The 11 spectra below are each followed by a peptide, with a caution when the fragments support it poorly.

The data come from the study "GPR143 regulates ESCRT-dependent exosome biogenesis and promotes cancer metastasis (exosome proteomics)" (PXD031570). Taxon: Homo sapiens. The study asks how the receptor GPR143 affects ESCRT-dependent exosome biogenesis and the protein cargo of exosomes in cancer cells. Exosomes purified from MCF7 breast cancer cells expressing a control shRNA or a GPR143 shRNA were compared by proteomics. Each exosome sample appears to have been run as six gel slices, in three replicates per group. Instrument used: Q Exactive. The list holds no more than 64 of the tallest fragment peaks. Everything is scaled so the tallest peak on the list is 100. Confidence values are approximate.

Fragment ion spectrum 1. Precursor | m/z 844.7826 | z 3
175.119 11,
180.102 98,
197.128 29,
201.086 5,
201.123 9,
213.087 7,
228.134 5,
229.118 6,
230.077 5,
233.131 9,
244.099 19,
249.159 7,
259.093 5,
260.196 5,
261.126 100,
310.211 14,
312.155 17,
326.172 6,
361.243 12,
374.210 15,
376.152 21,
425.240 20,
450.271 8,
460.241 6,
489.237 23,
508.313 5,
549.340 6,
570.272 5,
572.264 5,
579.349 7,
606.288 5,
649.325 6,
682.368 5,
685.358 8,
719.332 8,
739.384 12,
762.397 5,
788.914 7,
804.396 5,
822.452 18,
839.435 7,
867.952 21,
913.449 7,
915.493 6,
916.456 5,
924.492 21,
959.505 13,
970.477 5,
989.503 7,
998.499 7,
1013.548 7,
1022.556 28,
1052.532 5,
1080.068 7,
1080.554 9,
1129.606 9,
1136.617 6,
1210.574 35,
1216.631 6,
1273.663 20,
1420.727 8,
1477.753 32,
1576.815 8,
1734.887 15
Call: none found
Observed mass: 2531.326 Da

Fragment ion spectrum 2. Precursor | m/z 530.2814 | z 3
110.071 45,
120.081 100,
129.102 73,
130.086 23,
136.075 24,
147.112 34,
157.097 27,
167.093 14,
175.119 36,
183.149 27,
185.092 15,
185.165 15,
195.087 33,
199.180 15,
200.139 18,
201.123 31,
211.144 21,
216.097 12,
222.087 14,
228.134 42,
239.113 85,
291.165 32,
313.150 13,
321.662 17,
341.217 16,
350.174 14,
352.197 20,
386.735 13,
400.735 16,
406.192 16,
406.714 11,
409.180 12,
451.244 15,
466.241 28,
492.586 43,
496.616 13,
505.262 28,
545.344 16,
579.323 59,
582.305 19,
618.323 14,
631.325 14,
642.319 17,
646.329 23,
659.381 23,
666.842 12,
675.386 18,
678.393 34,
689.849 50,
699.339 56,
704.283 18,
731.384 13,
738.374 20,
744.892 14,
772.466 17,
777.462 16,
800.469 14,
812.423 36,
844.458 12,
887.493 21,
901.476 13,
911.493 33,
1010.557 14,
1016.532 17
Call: unassigned
Observed mass: 1587.822 Da

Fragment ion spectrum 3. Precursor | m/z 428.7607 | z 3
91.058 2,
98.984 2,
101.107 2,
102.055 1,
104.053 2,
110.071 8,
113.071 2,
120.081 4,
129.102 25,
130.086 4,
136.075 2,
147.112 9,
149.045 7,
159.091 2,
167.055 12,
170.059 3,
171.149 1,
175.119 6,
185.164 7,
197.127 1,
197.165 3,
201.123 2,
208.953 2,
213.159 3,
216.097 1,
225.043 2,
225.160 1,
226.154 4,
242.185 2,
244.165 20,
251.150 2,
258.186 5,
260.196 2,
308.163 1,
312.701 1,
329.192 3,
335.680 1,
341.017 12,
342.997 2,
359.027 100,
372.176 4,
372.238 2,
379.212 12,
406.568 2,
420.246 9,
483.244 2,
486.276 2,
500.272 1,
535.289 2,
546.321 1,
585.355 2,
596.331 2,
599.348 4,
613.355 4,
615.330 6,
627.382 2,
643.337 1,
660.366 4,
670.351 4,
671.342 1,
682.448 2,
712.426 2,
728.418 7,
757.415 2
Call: no reliable match
Observed mass: 1283.260 Da

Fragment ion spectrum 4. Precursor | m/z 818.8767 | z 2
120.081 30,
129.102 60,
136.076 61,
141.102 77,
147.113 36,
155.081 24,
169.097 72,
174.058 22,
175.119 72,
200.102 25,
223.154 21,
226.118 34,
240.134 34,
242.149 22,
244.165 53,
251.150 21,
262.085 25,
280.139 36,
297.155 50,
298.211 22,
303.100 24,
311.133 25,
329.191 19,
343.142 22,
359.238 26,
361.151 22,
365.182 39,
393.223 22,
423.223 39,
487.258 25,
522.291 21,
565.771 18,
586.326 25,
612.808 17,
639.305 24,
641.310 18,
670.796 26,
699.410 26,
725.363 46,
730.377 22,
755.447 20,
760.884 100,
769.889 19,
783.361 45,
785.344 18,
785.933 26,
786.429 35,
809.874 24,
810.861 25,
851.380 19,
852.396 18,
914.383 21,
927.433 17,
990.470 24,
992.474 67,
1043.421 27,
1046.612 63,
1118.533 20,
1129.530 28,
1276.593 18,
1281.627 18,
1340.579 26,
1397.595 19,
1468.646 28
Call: APAGPSLEETSVSS[Phospho]PK
Estimated confidence: more likely than not
Other possibilities: APAGPSLEETSVS[Phospho]SPK [less likely]; APAGPSLEETS[Phospho]VSSPK [less likely]
The site of the modification is ambiguous.
Observed mass: 1635.739 Da
Peak identities (top candidate): y1-18 129.102, a2 141.102, y1 147.113, b2 169.097, int(PAG) 226.118, b3 240.134, y2 244.165, b4 297.155, y6-98 586.326, y12(2+) 670.796, parent-98(2+) 769.889, y15(2+) 783.361, y7 785.344, parent-18(2+) 809.874, b9 852.396, y8 914.383, y9 1043.421, y12 1340.579, y13 1397.595, y14 1468.646

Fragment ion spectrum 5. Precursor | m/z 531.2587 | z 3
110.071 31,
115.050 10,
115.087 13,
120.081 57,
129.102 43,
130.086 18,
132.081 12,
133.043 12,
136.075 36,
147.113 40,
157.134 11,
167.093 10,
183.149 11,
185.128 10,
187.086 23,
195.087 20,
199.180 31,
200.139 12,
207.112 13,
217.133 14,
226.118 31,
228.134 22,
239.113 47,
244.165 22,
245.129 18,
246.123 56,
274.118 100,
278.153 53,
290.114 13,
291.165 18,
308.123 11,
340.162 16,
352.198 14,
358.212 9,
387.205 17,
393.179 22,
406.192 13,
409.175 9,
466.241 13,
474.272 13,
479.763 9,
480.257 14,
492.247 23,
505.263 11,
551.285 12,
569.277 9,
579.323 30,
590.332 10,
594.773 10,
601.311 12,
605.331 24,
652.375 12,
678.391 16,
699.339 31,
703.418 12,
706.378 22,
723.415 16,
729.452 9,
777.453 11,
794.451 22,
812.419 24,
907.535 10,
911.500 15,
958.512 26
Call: none found
Observed mass: 1590.754 Da

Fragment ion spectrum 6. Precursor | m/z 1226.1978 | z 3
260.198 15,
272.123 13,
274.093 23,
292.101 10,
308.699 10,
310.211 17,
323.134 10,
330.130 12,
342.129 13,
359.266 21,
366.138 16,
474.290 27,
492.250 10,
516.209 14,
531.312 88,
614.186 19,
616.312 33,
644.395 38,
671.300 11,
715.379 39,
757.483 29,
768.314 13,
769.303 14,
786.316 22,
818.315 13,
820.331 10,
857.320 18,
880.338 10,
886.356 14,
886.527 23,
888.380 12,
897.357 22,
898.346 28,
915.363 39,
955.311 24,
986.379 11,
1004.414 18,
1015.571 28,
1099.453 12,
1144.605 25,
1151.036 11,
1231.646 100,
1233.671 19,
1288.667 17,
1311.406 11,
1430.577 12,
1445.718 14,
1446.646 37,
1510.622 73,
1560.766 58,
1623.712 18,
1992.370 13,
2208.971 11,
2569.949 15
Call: ALENGDADEPSFS[Phospho]DPEDFVDDVSEEELLGDVLK isolated at M+1
Estimated confidence: highly likely
Other possibilities: ALENGDADEPS[Phospho]FSDPEDFVDDVSEEELLGDVLK isolated at M+1 [less likely]
The site of the modification is ambiguous.
Elemental formula: C154H232N35O67P | Monoisotopic mass: 3674.5560 Da | Observed mass: 3675.572 Da (M+1 peak)
Peak identities (top candidate): y2 260.198, int(GDV) 272.123, int(VDD) 330.130, int(DEP) 342.129, y3 359.266, y4 474.290, y5 531.312, int(PSFS[Phospho]D) 614.186, y11(2+) 616.312, y6 644.395, b7 671.300, y7 757.483, b8-18 768.314, b8-17 769.303, b8 786.316, y8 886.527, b9-18 897.357, b9-17 898.346, b9 915.363, y9 1015.571, b11 1099.453, y10 1144.605, y11 1231.646, b14-98 1430.577, y13 1445.718, y14 1560.766

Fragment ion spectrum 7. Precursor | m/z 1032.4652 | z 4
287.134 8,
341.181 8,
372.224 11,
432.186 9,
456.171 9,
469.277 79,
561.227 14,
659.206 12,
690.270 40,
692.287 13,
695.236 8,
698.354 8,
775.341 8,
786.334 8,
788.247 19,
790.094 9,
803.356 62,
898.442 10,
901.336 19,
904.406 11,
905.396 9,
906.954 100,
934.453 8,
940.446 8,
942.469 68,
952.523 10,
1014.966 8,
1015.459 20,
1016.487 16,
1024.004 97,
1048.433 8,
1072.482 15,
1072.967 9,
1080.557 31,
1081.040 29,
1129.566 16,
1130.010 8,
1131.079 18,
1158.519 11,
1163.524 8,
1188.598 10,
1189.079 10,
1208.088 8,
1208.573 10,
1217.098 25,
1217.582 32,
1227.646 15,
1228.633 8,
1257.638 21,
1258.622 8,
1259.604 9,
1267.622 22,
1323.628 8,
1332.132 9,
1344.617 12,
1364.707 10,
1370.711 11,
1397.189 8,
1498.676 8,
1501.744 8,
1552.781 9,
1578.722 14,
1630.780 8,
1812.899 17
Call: not identified
Observed mass: 4125.832 Da

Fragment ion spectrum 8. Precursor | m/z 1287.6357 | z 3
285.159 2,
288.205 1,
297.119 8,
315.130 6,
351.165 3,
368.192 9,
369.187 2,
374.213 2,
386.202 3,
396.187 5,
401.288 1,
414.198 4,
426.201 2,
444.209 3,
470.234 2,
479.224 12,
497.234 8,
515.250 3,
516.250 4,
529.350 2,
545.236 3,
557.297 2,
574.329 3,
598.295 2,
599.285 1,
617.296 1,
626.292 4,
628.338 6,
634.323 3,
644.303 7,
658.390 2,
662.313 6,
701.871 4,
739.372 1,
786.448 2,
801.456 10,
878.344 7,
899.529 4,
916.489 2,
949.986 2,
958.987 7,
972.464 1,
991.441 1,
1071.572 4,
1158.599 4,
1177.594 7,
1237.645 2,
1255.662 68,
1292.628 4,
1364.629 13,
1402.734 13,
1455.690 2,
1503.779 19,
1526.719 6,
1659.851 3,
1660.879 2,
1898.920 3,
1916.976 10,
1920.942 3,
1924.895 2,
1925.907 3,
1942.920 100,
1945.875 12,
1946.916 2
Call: unknown
Observed mass: 3859.885 Da

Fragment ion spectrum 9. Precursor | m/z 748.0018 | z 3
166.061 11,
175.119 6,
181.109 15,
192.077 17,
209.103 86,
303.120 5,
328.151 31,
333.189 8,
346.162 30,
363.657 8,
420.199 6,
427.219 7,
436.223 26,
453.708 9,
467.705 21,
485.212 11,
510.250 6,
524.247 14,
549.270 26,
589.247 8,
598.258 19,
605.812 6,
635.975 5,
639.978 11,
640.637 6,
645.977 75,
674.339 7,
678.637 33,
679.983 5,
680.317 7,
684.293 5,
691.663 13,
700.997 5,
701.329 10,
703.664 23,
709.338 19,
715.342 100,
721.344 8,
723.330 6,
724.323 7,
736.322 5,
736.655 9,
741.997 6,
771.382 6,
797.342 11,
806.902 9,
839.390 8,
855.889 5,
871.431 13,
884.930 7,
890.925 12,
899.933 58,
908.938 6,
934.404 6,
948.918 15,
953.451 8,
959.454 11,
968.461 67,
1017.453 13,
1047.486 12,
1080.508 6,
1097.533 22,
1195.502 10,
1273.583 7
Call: AHHGEAGHHLPEPS[Phospho]SRETGR
Estimated confidence: about even
Other possibilities: AHHGEAGHHLPEPSS[Phospho]RETGR [about even]; AHHGEAGHHLPEPSSRET[Phospho]GR [less likely]
The site of the modification is ambiguous.
Observed mass: 2240.984 Da
Peak identities (top candidate): y1 175.119, a2 181.109, b2 209.103, b3-18 328.151, y3 333.189, b3 346.162, y8-98(2+) 436.223, b9(2+) 467.705, y8(2+) 485.212, b10(2+) 524.247, y10-98(2+) 549.270, y10-18(2+) 589.247, y10(2+) 598.258, y11-98(2+) 605.812, y12-98(2+) 674.339, y18(3+) 678.637, parent-98(3+) 715.342, y12(2+) 723.330, y19(3+) 724.323, parent-18(3+) 741.997, y14-98(2+) 771.382, b8 797.342, y15-98(2+) 806.902, y15(2+) 855.889, y8-98 871.431, y17-98(2+) 899.933, b9 934.404, y17(2+) 948.918, y18-98(2+) 968.461, y18(2+) 1017.453, b10 1047.486, y10-98 1097.533, y10 1195.502, b12 1273.583

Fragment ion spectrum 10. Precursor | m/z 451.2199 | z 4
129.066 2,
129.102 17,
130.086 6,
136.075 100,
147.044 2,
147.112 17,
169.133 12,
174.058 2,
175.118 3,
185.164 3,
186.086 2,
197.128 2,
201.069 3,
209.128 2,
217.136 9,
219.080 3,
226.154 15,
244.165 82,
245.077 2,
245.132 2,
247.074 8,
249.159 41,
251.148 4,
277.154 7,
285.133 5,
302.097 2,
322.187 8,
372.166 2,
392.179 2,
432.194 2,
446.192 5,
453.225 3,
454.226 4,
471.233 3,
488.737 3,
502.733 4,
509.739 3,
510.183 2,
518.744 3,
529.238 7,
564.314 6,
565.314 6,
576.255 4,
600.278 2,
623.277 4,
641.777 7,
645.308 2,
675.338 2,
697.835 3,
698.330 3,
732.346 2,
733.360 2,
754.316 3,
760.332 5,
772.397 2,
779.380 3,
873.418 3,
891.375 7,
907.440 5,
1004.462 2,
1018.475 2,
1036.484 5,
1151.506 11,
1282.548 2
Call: no confident match
Observed mass: 1800.850 Da

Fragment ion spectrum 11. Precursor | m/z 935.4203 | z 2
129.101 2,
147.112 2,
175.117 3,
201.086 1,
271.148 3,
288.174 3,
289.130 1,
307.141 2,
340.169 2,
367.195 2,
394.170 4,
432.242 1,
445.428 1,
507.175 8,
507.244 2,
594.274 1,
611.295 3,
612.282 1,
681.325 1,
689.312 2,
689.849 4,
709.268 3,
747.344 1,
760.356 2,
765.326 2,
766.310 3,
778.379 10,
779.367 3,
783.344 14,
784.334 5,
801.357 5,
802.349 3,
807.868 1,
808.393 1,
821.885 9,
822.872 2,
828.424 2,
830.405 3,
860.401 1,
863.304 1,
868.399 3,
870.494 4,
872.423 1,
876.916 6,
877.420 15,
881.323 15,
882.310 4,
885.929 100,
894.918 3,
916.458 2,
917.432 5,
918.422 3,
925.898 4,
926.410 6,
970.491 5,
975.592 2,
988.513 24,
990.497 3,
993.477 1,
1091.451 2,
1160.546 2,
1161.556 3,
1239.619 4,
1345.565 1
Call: RNS[Phospho]RDGDPLPSSLSC[Carbamidomethyl]K isolated at M+1
Estimated confidence: almost certain
Elemental formula: C71H122N25O30PS | Monoisotopic mass: 1867.8248 Da | Observed mass: 1868.826 Da (M+1 peak)
Peak identities: y1-18 129.101, y1 147.112, b2 271.148, y2-18 289.130, y2 307.141, b3-98 340.169, y3 394.170, y4 507.244, y5 594.274, b5-98 611.295, y6 681.325, b5 709.268, y7-18 760.356, b6 766.310, y7 778.379, b7-98 783.344, b7-98 iso1 784.334, y15-98(2+) 807.868, b7-18 863.304, b7 881.323, parent-98(2+) 885.929, parent-18(2+) 925.898, parent-17(2+) 926.410, y9-18 970.491, y9 988.513, b9-98 993.477, b9 1091.451, y11 1160.546, y11 iso1 1161.556, b12-17 1345.565